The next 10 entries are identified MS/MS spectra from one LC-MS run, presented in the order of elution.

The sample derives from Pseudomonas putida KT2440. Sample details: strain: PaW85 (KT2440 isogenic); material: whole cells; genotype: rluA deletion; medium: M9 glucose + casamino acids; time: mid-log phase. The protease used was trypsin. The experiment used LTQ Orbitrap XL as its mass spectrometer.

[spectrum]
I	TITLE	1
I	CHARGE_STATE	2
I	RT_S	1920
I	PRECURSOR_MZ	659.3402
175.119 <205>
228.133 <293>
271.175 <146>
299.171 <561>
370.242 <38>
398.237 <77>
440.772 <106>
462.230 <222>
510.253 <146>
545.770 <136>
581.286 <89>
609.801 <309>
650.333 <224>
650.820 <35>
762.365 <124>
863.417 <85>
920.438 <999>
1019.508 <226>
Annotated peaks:
* 175.119 = y1 +R
* 462.230 = y4 +TGE
* 762.365 = y7 +GKD
* 863.417 = y8 +T
* 920.438 = y9 +G
* 1019.508 = y10 +V
* 510.253 = y10 2+
* 545.770 = y11 2+ +A
* 581.286 = y12 2+ +A
* 609.801 = y13 2+ +G
* 228.133 = b3 +VGA
* 299.171 = b4 +A
* 398.237 = b5 +V
* 271.175 = a4
* 370.242 = a5
* 650.333 = p-H2O 2+
* 650.820 = p-NH3 2+
Leading candidate: VGAAVGTGKDTGER
Confidence: very high
Monoisotopic mass: 1316.6684 Da

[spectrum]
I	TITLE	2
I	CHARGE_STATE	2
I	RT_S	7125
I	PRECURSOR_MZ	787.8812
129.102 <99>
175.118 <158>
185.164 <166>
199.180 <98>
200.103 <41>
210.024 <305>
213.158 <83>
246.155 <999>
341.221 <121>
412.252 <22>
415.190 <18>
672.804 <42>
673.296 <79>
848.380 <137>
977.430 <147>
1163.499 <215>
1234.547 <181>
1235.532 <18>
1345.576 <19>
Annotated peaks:
* 848.380 = y8
* 977.430 = y9 +E
* 1163.499 = y10 +W
* 1234.547 = y11 +A
* 213.158 = b2 +LV
* 341.221 = b3 +Q
* 412.252 = b4 +A
* 129.102 = y1-H2O
* 1345.576 = y12-NH3
* 672.804 = y12-H2O 2+
* 673.296 = y12-NH3 2+
* 185.164 = a2
* 200.103 = internal QA
Leading candidate: LVQAWESSFGEHGK
Confidence: high
Monoisotopic mass: 1573.7525 Da

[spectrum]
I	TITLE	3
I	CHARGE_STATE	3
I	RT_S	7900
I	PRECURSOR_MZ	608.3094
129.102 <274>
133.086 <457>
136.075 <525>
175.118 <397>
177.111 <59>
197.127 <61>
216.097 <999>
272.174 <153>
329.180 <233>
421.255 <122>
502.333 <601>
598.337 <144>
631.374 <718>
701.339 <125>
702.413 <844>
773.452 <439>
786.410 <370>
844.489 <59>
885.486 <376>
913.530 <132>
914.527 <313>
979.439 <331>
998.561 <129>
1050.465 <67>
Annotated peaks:
* 175.118 = y1 +R
* 502.333 = y4 +TII
* 631.374 = y5 +E
* 702.413 = y6 +A
* 773.452 = y7 +A
* 844.489 = y8 +A
* 701.339 = b7
* 979.439 = b9 +YD
* 1050.465 = b10 +A
* 136.075 = imm. Y
Leading candidate: AKLADSDYDAAAETIIR
Confidence: high
Monoisotopic mass: 1821.9109 Da

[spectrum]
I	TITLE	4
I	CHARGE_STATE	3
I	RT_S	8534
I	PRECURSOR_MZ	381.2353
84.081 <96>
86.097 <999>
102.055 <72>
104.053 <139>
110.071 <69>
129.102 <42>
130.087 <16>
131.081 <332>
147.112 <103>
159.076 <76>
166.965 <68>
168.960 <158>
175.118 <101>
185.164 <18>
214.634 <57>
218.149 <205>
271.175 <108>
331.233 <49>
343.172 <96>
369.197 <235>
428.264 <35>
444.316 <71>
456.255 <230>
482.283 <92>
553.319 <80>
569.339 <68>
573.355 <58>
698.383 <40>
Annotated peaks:
* 147.112 = y1 +K
* 218.149 = y2 +A
* 331.233 = y3 +I
* 444.316 = y4 +L
* 573.355 = y5 +E
* 343.172 = b3 +GRE
* 456.255 = b4 +L
* 569.339 = b5 +L
* 698.383 = b6 +E
* 129.102 = y1-H2O
* 130.087 = y1-NH3
* 84.081 = imm. K-NH3
* 86.097 = imm. L/I
* 102.055 = imm. E
Leading candidate: GRELLELIAK
Confidence: very high
Monoisotopic mass: 1140.6867 Da

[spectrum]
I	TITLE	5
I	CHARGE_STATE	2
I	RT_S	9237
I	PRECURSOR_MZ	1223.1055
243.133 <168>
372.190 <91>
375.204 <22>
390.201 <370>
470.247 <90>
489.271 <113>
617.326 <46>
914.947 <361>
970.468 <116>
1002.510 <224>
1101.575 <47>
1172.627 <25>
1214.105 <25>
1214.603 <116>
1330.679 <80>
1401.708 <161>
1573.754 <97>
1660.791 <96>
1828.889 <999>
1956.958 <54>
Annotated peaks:
* 470.247 = y4
* 1002.510 = y10
* 1101.575 = y11 +V
* 1172.627 = y12 +A
* 1330.679 = y14 +GT
* 1401.708 = y15 +A
* 1573.754 = y17 +GD
* 1660.791 = y18 +S
* 1828.889 = y20 +PA
* 914.947 = y20 2+
* 1956.958 = y21 +Q
* 243.133 = b2 +EL
* 390.201 = b3 +F
* 489.271 = b4 +V
* 617.326 = b5 +Q
* 970.468 = y21-NH3 2+
* 372.190 = b3-H2O
* 1214.105 = p-H2O 2+
* 1214.603 = p-NH3 2+
* 375.204 = internal FVQ
Leading candidate: ELFVQPASGDAGTAVGAAAYVSHAR
Confidence: very high
Monoisotopic mass: 2444.2084 Da

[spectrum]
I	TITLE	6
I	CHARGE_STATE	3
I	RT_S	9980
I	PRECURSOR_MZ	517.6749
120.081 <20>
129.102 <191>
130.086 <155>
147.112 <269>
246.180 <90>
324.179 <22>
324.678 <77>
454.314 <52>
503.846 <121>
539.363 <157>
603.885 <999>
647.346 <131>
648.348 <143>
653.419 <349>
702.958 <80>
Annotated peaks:
* 147.112 = y1 +K
* 246.180 = y2 +V
* 454.314 = b8 2+
* 503.846 = b9 2+ +V
* 539.363 = b10 2+ +A
* 603.885 = b11 2+ +E
* 653.419 = b12 2+ +V
* 702.958 = b13 2+ +V
* 129.102 = y1-H2O
* 130.086 = y1-NH3
Leading candidate: RRVVLGLIVAEVVK
Confidence: high
Monoisotopic mass: 1550.0032 Da

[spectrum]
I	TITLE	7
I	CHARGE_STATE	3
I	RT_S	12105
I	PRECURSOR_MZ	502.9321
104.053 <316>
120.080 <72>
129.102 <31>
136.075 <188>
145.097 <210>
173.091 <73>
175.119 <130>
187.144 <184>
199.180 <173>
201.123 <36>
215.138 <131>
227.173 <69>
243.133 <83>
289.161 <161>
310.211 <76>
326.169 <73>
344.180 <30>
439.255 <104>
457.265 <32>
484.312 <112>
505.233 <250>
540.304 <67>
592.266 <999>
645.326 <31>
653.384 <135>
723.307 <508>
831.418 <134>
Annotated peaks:
* 175.119 = y1 +R
* 289.161 = y2 +N
* 505.233 = y4 +SE
* 592.266 = y5 +S
* 723.307 = y6 +M
* 344.180 = b3 +ETL
* 457.265 = b4 +L
* 326.169 = b3-H2O
* 439.255 = b4-H2O
* 653.384 = b6-H2O
* 187.144 = internal TL-CO
* 199.180 = internal LL-CO
* 215.138 = internal TL
* 227.173 = internal LL
* 104.053 = imm. M
Leading candidate: ETLLITLMSSENR
Confidence: very high
Monoisotopic mass: 1505.7759 Da

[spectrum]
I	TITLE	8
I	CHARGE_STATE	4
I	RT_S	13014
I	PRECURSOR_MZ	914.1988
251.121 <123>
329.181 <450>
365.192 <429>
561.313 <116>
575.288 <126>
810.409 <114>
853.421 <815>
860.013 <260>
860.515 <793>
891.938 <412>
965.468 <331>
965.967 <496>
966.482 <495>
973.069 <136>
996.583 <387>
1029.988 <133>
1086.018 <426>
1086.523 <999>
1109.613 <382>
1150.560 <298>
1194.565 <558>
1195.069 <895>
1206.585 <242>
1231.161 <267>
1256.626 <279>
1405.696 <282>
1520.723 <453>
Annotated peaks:
* 1405.696 = y13
* 1520.723 = y14 +D
* 810.409 = y15 2+ +V
* 891.938 = y16 2+ +Y
* 965.468 = y17 2+ +F
* 1029.988 = y18 2+ +E
* 1086.523 = y19 2+ +L
* 1194.565 = y21 2+ +SE
* 365.192 = b4
* 561.313 = b6 +PV
* 853.421 = b8 +YE
* 1150.560 = b11-NH3
* 575.288 = b11-H2O 2+
* 965.967 = y17 2+ isotope
* 1195.069 = y21 2+ isotope
Leading candidate: GHGIPVYELNSVSELEFYVDGADESDAHLHLIK
Confidence: high
Monoisotopic mass: 3652.7686 Da

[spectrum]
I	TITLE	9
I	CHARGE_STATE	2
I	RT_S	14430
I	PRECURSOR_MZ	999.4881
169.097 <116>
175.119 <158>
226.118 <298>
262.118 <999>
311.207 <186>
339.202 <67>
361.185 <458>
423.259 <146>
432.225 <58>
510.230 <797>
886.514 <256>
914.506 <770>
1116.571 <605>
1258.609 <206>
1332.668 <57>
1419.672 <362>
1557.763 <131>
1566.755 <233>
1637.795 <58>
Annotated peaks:
* 1116.571 = y9
* 1332.668 = y11 +TD
* 1419.672 = y12 +S
* 1566.755 = y13 +F
* 1637.795 = y14 +A
* 262.118 = b2 +FN
* 361.185 = b3 +V
* 432.225 = b4 +A
* 169.097 = internal PA
Leading candidate: FNVAFSTDPAMWELLEK
Confidence: high
Monoisotopic mass: 1996.9605 Da

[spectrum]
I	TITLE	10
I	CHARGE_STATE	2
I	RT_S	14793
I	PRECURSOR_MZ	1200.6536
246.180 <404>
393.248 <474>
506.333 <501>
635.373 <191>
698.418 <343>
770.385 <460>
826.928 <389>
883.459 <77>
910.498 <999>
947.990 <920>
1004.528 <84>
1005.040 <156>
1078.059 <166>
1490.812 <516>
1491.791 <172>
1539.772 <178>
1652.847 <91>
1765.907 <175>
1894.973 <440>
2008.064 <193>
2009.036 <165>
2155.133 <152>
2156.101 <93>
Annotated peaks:
* 246.180 = y2 +VK
* 393.248 = y3 +F
* 506.333 = y4 +L
* 635.373 = y5 +E
* 1490.812 = y14
* 698.418 = b6
* 910.498 = b8 +PD
* 1539.772 = b15
* 770.385 = b15 2+
* 1652.847 = b16 +I
* 826.928 = b16 2+
* 1765.907 = b17 +I
* 883.459 = b17 2+
* 1894.973 = b18 +E
* 947.990 = b18 2+
* 2008.064 = b19 +L
* 1004.528 = b19 2+
* 2155.133 = b20 +F
* 1078.059 = b20 2+
Leading candidate: SELIRVPDIGSGEGEIIELFVK
Confidence: high
Monoisotopic mass: 2399.2948 Da